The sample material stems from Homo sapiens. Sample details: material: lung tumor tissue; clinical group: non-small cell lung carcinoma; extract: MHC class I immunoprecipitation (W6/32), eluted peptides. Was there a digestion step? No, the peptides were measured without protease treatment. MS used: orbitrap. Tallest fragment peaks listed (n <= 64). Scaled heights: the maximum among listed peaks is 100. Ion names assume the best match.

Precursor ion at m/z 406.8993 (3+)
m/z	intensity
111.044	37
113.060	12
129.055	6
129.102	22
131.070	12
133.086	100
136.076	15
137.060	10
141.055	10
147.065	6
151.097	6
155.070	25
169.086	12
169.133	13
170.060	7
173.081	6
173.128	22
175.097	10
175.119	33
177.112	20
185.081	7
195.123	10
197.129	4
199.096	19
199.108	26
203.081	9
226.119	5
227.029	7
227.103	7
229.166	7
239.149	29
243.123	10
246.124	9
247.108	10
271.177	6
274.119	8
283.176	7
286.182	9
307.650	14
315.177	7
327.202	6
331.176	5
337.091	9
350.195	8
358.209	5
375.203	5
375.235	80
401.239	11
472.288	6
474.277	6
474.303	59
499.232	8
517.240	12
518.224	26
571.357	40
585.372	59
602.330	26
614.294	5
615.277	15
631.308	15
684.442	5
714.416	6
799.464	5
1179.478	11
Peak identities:
175.119	y1 +R
375.235	y3 +SL
474.303	y4 +V
571.357	y5 +P
286.182	y5++
684.442	y6 +L
799.464	y7 +D
271.177	y2-NH3
358.209	y3-NH3
274.119	b2-H2O
517.240	b4-H2O
518.224	b4-NH3
631.308	b5-NH3
136.076	immonium Y
Sequence: QYKDLPVSLR - near certain, 99%
PTMs: none
Chemical formula: C55H91N15O16
Calculated monoisotopic mass: 1217.6768 Da
Mass error: -0.6 ppm
Cleavages seen: 6 of 9
Organism: Homo sapiens
Measured neutral mass: 1217.676 Da